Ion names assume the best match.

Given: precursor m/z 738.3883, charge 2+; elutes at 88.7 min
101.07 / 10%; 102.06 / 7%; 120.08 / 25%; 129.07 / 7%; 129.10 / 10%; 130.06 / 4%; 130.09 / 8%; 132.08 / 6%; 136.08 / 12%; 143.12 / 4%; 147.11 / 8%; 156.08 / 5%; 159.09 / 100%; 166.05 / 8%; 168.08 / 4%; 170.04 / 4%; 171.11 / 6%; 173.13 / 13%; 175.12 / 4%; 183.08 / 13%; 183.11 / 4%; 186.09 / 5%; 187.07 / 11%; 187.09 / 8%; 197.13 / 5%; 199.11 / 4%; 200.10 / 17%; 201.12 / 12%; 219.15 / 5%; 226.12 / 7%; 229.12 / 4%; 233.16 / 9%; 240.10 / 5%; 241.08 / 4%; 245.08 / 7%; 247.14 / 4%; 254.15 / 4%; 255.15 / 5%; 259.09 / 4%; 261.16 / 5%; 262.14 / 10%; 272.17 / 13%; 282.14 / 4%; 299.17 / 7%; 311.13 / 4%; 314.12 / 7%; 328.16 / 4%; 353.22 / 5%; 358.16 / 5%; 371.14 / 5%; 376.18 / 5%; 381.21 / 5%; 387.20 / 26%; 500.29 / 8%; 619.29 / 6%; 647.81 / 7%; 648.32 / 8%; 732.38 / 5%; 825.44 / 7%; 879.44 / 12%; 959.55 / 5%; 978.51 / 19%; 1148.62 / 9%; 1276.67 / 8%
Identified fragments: 101.07 = Q immonium, 102.06 = E immonium, 120.08 = F immonium, 129.10 = y1-H2O, 130.09 = y1-NH3, 147.11 = y1, 183.08 = b2-NH3, 200.10 = b2, 262.14 = y2, 299.17 = int. QGI, 311.13 = b3-NH3, 328.16 = b3, 358.16 = int. LDE, 376.18 = int. FLD, 619.29 = y5, 732.38 = y6, 879.44 = y7, 978.51 = y8, 1148.62 = y10, 1276.67 = y11
Top hit: AQQGIVFLDEIDK (very high, 99%)
Molecular formula: C66H106N16O22
Error: -3.2 ppm
Share of listed intensity explained: 33%
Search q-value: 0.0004
Organism: Brugia malayi
Residues the ladder does not order: A1-Q2, G4-I5, D9-I11

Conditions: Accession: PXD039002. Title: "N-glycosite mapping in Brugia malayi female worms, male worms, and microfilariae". The sample was obtained from Brugia malayi. Experimental condition: material: microfilariae; time: microfilariae; treatment: PNGase F deglycosylation in 18O water; extract: total tryptic peptides (no enrichment). Digested with trypsin. How were the spectra acquired? On Q Exactive, using HCD.